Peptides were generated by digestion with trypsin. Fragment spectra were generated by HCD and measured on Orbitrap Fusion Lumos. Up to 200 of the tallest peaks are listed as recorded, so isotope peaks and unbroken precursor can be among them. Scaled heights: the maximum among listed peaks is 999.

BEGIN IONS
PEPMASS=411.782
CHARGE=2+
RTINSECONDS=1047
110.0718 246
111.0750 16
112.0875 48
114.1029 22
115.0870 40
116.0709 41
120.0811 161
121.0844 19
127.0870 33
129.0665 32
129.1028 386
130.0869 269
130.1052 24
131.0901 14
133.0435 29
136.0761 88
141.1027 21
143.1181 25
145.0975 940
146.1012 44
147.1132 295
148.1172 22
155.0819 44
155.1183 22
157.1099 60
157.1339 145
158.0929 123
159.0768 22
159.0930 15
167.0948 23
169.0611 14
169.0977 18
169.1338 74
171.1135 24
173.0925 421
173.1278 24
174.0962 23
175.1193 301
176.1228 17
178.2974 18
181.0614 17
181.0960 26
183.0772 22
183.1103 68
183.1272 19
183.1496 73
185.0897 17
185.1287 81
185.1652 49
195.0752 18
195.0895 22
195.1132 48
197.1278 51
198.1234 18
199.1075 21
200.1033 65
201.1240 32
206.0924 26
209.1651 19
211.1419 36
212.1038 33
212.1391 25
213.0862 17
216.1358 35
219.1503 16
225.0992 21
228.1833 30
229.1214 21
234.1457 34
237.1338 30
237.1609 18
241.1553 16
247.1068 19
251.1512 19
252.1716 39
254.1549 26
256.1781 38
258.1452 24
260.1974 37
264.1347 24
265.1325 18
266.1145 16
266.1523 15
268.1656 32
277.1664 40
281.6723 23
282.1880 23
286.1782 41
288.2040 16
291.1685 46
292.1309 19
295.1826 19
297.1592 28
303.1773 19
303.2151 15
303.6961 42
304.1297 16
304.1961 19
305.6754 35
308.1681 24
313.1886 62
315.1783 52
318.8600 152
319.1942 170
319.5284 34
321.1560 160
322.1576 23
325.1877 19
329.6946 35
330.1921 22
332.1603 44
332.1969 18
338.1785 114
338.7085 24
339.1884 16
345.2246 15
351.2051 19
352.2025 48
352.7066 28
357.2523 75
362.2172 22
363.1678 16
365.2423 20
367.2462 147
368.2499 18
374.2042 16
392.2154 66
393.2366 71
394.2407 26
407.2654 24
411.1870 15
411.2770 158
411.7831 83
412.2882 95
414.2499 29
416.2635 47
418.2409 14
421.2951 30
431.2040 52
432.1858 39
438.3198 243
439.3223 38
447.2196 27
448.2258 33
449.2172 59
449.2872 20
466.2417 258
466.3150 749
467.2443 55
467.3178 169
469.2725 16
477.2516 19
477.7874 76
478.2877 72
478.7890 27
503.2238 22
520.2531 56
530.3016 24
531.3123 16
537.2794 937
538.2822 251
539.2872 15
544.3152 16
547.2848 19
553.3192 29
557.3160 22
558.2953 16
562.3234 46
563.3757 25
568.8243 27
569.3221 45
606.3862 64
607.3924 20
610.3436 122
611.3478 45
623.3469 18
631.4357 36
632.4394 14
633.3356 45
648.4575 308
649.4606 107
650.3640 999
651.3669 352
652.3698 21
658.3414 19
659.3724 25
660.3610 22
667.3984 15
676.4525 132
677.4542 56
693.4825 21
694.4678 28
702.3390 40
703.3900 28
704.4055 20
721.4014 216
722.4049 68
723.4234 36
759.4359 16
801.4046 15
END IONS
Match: RPLVPLK
Match probability: 90%
Alternatives: nothing close
Formula: C39H71N11O8 | Explained intensity: 23% | Bond coverage: 4 of 6 | Measured neutral mass: 821.549 Da
What each peak is: 112.0875: immonium R-NH3; 129.1028: y1-H2O; 130.0869: y1-NH3; 130.1052: y1-H2O+i; 131.0901: y1-NH3+i; 147.1132: y1; 148.1172: y1+i; 237.1338: b2-NH3; 260.1974: y2; 282.1880: b5²⁺; 357.2523: y3; 367.2462: b3; 368.2499: b3+i; 411.7831: precursor²⁺; 438.3198: a4; 439.3223: a4+i; 449.2872: b4-NH3; 466.3150: b4; 467.3178: b4+i; 648.4575: a6; 649.4606: a6+i; 676.4525: b6; 677.4542: b6+i
Apparently also in the isolation window: TALAQYR (2+, m/z 411.73): 173.0925: b2; 175.1193: y1; 286.1782: b3; 466.2417: y3; 537.2794: y4; 650.3640: y5; 721.4014: y6